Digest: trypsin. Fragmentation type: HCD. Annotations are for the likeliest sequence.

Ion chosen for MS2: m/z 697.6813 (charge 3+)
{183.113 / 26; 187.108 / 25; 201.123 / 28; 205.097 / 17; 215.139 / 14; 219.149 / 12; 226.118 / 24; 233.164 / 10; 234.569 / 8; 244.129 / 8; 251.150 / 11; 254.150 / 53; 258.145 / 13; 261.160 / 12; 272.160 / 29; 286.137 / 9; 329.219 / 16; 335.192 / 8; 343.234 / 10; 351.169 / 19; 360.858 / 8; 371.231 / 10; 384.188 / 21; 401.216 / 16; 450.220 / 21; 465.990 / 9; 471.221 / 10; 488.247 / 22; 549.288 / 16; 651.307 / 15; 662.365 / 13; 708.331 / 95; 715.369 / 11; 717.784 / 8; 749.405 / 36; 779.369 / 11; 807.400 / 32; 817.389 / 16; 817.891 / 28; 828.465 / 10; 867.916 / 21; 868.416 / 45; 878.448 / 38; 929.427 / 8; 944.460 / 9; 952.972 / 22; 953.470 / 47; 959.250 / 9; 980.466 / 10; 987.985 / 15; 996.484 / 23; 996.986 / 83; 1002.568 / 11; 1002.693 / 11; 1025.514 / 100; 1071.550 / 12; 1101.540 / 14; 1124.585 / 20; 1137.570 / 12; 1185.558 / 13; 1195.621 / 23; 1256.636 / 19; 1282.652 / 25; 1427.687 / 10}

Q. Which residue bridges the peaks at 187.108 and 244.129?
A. The peaks are 57.021 apart, matching glycine (G) with residue mass 57.021.

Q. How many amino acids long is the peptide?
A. It contains 18 residues.

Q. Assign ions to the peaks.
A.
mz,ion
187.108,b2
226.118,b3-H2O
244.129,b3
258.145,int. SGL
384.188,y3-NH3
401.216,y3
471.221,y4-NH3
488.247,y4
651.307,y5
708.331,y6
807.400,y7
817.389,y13^2
817.891,y13^2 isotope
867.916,y14^2
944.460,y16-NH3^2
952.972,y16^2
953.470,y16^2 isotope
996.484,y17^2
1101.540,y9
1137.570,b10

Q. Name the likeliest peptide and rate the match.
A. VSGLTFNRDFFVGYSPER, high
Probably mixed in: ISAVFESIVDSTK (2+), giving b2 201.123, b3 272.160, y3 335.192, b4 371.231, y4 450.220, y5 549.288, y7 749.405, y8 878.448, y9 1025.514, y10 1124.585, y11 1195.621, y12 1282.652